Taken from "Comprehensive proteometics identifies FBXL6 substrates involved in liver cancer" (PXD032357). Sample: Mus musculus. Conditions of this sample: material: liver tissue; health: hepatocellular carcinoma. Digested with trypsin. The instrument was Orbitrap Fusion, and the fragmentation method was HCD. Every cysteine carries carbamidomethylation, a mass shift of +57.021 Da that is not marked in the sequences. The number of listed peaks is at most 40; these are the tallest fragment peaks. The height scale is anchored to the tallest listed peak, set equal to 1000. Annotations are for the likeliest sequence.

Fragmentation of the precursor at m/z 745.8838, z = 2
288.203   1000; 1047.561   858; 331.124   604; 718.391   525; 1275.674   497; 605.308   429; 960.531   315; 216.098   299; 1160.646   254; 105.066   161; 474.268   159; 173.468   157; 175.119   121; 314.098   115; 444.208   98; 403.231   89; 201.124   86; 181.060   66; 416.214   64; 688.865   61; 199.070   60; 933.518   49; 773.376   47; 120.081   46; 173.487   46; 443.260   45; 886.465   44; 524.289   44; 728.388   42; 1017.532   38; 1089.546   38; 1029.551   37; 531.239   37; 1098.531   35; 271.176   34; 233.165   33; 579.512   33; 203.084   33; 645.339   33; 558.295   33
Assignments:
y1	175.119
b2-17	199.070
int LS	201.124
int MA	203.084
b2	216.098
y2-17	271.176
y2	288.203
b3-17	314.098
b3	331.124
y3	403.231
a4	416.214
int LSK[GG]	443.260
b4	444.208
y4	474.268
y8^2	524.289
b5	531.239
y5	605.308
y6	718.391
b6	773.376
b7	886.465
y7	960.531
y8-18	1029.551
y8	1047.561
y9	1160.646
y10	1275.674
Leading candidate: SQDLSK[GG]IMADIR
Match confidence: confident
Mods: a diglycine remnant of ubiquitin on K6 | Molecular formula: C61H107N19O22S | Precursor error: -1.9 ppm | Share of listed intensity explained: 87% | Backbone bonds with an ion: 10 of 11 | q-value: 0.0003 | Source protein: Keratin, type I cytoskeletal 18 (Krt18, P05784) | Protein positions: 235-246 | Protein's organism: Mus musculus | Measured neutral mass: 1489.753 Da | Order not fixed by the main ion series: S1-Q2